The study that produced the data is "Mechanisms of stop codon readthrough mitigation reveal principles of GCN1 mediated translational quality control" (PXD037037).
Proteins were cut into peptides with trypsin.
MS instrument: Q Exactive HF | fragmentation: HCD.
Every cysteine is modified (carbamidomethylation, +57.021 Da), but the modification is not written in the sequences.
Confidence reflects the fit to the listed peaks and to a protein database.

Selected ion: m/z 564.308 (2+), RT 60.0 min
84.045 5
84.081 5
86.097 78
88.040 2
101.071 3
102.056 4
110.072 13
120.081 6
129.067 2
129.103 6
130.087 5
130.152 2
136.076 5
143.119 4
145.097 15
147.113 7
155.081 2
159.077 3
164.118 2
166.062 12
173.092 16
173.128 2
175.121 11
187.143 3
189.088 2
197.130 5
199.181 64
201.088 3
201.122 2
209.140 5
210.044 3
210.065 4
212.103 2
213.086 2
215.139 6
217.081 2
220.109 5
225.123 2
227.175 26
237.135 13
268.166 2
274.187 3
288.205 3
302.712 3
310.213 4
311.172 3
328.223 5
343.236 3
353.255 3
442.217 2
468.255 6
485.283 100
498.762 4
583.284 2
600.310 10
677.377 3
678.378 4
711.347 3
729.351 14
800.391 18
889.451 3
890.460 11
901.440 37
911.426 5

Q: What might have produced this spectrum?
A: LLTAEDPNVR [almost certain, 99%]

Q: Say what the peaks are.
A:
E-H2O immonium 84.045
L/I immonium 86.097
D immonium 88.040
E immonium 102.056
internal TA-CO 145.097
internal TA-H2O 155.081
internal TA 173.092
y1+ 175.121
internal LT-CO 187.143
internal LT-H2O 197.130
a2+ 199.181
internal AE 201.088
internal PN 212.103
internal DP 213.086
internal LT 215.139
b2+ 227.175
y2+ 274.187
b3-H2O+ 310.213
internal PNV 311.172
b3+ 328.223
y8-H2O++ 442.217
y4-NH3+ 468.255
y4+ 485.283
y9-H2O++ 498.762
y5-NH3+ 583.284
y5+ 600.310
y6-H2O+ 711.347
y6+ 729.351
y7+ 800.391
y8+ 901.440

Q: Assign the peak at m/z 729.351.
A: For m/z 729.351, the assignment is y6+: the last 6 residues (EDPNVR), charge 1+.

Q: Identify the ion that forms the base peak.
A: The ion y4+ gives the peak at m/z 485.283; it corresponds to the last 4 residues (PNVR), charge 1+.

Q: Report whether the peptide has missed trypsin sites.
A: Missed cleavages: none.

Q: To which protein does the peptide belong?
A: Probable V-type proton ATPase subunit H 2 (vha-15, Q22494, Caenorhabditis elegans), residues 427 to 436.